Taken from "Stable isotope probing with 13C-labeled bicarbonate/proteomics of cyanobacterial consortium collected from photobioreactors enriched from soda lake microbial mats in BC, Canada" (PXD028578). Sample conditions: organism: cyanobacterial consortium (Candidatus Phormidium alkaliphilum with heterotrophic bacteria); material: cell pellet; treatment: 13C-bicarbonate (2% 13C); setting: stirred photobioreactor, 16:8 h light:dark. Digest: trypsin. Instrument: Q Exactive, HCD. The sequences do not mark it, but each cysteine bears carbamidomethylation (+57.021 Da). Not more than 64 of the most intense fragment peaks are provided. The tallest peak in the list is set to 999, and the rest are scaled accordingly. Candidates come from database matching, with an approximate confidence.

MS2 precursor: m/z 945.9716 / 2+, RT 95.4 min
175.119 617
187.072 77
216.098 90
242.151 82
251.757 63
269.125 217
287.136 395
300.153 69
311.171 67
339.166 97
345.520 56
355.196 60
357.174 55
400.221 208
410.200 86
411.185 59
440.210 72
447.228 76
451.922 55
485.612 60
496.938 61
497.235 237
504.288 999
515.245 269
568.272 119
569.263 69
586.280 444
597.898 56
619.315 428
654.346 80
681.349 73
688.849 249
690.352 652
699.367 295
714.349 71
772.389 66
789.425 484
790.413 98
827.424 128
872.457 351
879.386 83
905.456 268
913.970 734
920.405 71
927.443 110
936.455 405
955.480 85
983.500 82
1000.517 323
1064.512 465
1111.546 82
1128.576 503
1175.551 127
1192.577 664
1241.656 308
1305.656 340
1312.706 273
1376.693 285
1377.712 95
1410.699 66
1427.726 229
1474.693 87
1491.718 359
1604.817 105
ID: ASQLDALQQM(ox)VADSNKR, firm, 99%
PTMs: oxidation on M10 | Molecular formula: C76H131N25O29S | Calculated monoisotopic mass: 1889.9265 Da | Precursor mass error: +1.1 ppm | Cleavages seen: 13 of 16 | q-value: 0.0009 | Observed mass: 1889.929 Da | Order not shown by the fragments: A1-Q3, N15-K16
Fragment matches:
y1: 175.119
y4: 504.288
y5: 619.315
y6: 690.352
y7: 789.425
y8: 936.455
y9: 1064.512
y10: 1192.577
y11: 1305.656
y12: 1376.693
y12++: 688.849
y13: 1491.718
y14: 1604.817
b3: 287.136
b4: 400.221
b5: 515.245
b6: 586.280
b7: 699.367
b8: 827.424
b9: 955.480
b14: 1474.693
y7-NH3: 772.389
y8-CH4SO: 872.457
y9-CH4SO: 1000.517
y10-CH4SO: 1128.576
y10-NH3: 1175.551
y11-CH4SO: 1241.656
y13-CH4SO: 1427.726
b3-H2O: 269.125
b5-H2O: 497.235
b6-H2O: 568.272
b7-H2O: 681.349
parent-CH4SO++: 913.970
internal DA: 187.072
internal SQ: 216.098
internal QL: 242.151
internal LDA: 300.153
internal QLD: 357.174